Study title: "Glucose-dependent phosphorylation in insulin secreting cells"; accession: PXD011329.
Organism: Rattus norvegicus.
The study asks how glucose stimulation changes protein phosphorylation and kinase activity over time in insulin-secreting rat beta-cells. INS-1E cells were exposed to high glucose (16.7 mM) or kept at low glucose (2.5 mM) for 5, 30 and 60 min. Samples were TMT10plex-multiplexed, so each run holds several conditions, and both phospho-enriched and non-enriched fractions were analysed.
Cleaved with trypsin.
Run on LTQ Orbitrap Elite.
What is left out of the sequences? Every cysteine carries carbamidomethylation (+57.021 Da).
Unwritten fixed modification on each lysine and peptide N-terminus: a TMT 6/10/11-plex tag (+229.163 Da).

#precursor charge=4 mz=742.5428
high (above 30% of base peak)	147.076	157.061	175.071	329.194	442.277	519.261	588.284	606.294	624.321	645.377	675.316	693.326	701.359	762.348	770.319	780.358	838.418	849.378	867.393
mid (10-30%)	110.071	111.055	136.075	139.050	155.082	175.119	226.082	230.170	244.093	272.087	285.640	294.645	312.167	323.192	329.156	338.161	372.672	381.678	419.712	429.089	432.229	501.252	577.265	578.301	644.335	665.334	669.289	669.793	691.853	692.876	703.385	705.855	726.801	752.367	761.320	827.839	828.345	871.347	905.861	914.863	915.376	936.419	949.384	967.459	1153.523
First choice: DSSSSSSSSSSDSDS[Phospho]DGEEHGSDIGPR
Estimated probability: 0.95
PTMs: phosphorylation on S15 | Elemental formula: C106[13C]4H173N33[15N]O60P | Mass error: +1.6 ppm | Cleavages seen: 14 of 26 | Protein: NADH:ubiquinone oxidoreductase subunit V3 (Ndufv3, G3V644) | Organism: Rattus norvegicus | Neutral mass: 2966.142 Da | Stretches of unproven order: D1-S2, S8-D16, G17-E18, S22-D23, G25-P26
Fragment matches: imm. H 110.07, SS-CO internal 147.08, GP internal 155.08, SS-H2O internal 157.06, SS internal 175.07, y_1+ 175.12, intact tag 230.17, y_3-NH3+ 312.17, y_3+ 329.19, y_8++ 419.71, b_2+ 432.23, y_4+ 442.28, b_3-H2O+ 501.25, b_3+ 519.26, y_11++ 577.27, a_4+ 578.30, b_4-H2O+ 588.28, b_4+ 606.29, y_6+ 644.34, a_5+ 665.33, y_13-H3PO4++ 669.29, y_13-H3PO4++ isotope 669.79, b_5-H2O+ 675.32, b_5+ 693.33, y_7+ 701.36, y_14-H3PO4++ 726.80, a_6+ 752.37, b_6-H2O+ 762.35, y_15-H3PO4++ 770.32, b_6+ 780.36, y_16-H3PO4++ 827.84, y_16-H3PO4++ isotope 828.35, y_8+ 838.42, b_7-H2O+ 849.38, b_7+ 867.39, y_17-H3PO4++ 871.35, y_18-H3PO4++ 914.86, b_8-H2O+ 936.42, y_9+ 967.46, y_11+ 1153.52